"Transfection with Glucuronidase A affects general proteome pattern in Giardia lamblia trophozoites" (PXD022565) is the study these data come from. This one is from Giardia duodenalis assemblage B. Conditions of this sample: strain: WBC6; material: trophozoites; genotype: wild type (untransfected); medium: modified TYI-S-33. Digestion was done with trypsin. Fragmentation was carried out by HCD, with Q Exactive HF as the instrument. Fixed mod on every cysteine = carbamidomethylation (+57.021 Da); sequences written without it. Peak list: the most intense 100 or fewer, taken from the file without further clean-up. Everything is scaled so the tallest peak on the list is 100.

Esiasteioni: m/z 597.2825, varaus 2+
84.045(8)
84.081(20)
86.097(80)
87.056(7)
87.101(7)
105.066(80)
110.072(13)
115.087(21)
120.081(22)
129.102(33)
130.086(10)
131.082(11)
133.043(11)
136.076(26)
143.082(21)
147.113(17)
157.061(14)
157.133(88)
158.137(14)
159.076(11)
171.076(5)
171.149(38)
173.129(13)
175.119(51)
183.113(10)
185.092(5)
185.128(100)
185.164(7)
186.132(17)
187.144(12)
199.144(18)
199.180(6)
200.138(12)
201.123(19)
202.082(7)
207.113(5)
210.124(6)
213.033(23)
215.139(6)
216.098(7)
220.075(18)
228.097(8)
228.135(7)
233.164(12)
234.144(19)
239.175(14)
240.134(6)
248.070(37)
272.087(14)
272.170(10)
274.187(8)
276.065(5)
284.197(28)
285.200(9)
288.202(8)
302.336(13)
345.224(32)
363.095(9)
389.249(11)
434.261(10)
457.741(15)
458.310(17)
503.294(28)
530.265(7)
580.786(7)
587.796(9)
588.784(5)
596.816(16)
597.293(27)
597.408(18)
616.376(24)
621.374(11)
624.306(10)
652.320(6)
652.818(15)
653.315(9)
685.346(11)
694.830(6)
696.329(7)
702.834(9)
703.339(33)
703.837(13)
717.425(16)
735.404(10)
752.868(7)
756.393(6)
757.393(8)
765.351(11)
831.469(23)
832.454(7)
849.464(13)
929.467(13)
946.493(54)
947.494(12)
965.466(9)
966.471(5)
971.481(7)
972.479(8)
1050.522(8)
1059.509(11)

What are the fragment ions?
175.12 [y1 +R] | 288.20 [y2 +L] | 389.25 [y3 +T] | 503.29 [y4 +N] | 616.38 [y5 +L] | 717.43 [y6 +T] | 831.47 [y7 +N] | 946.49 [y8 +D] | 248.07 [b2 +SC] | 363.10 [b3 +D] | 929.47 [y8-NH3] | 220.08 [a2] | 86.10 [L/I immonium] | 87.06 [N immonium] | 133.04 [C(cam) immonium] | 87.10 [L/I immonium isotope] | 947.49 [y8 isotope]

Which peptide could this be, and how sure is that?
SCDNTLNTLR (99%)

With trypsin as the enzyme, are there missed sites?
No site was missed.

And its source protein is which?
Kinesin-like protein (QR46_1315, A0A132NX47), residues 499 to 508.